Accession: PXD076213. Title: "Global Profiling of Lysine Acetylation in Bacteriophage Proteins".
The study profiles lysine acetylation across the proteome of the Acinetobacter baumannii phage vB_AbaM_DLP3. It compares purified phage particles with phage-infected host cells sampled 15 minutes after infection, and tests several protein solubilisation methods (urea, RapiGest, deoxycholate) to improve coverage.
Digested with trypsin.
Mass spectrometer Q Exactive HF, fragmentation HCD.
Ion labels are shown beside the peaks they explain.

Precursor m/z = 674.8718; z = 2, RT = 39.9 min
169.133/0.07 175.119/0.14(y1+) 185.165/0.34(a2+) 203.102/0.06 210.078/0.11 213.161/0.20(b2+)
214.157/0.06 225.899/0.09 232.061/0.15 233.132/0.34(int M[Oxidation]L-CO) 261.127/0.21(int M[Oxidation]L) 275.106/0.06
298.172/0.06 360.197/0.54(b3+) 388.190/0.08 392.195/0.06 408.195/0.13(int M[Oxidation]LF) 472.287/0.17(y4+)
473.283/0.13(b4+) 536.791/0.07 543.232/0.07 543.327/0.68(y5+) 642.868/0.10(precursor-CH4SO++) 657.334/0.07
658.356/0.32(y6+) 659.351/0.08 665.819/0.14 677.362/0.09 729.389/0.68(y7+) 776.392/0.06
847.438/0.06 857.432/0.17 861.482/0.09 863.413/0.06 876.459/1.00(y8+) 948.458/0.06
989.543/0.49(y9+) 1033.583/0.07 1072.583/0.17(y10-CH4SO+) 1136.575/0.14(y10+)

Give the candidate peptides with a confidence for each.
LVM[Oxidation]LFADAPSIR, 99%